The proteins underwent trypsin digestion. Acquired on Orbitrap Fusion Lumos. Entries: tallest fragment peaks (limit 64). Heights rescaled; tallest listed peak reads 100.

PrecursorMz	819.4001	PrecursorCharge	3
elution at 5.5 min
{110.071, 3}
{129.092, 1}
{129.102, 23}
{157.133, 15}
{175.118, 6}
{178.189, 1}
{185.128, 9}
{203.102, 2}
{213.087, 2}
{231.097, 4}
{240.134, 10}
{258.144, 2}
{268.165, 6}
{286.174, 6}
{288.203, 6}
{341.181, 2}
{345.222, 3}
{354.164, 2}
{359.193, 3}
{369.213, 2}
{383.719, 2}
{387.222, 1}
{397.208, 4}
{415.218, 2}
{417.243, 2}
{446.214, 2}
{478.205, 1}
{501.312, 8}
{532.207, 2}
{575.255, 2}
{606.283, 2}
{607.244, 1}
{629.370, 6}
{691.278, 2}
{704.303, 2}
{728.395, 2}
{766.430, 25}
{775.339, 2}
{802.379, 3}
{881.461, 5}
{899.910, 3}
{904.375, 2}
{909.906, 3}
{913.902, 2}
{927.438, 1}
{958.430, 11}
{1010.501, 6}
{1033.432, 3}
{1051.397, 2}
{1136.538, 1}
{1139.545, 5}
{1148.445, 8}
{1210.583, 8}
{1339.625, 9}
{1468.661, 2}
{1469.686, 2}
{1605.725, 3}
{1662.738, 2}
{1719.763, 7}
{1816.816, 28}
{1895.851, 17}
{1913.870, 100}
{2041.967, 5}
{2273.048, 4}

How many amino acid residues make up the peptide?
Number of residues: 23.

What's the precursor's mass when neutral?
2455.178 Da. Working: subtract the proton mass 1.00728 from the m/z, then multiply by 3.

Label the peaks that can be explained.
y1 +R at 175.118; y2 +L at 288.203; y3 +G at 345.222; y5 +GV at 501.312; y6 +Q at 629.370; y7 +H at 766.430; y7²⁺ at 383.719; y8 +D at 881.461; y9 +E at 1010.501; y10 +E at 1139.545; y11 +A at 1210.583; y12 +E at 1339.625; y13 +E at 1468.661; y14 +H at 1605.725; y15 +G at 1662.738; y16 +G at 1719.763; y17 +P at 1816.816; y18 +P at 1913.870; y19 +K at 2041.967; y21²⁺ +TE at 1136.538; b2 +AI at 185.128; b3 +T at 286.174; b4 +E at 415.218; b7²⁺ +KPP at 369.213; y17-H2O²⁺ at 899.910; y18-H2O at 1895.851; b3-H2O at 268.165; b4-H2O at 397.208; a2 at 157.133; a4 at 387.222; internal TE-CO at 203.102; internal TE-H2O at 213.087; internal TE at 231.097; internal EK-H2O at 240.134; internal EK at 258.144; internal TEK-H2O at 341.181; internal TEK at 359.193; internal PPGGH at 446.214; internal PGGHE at 478.205; internal PPGGHE at 575.255; internal PGGHEE at 607.244; imm H at 110.071

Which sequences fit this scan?
1. AITEKPPGGHEEAEEDHQGVGLR (confidence 99%)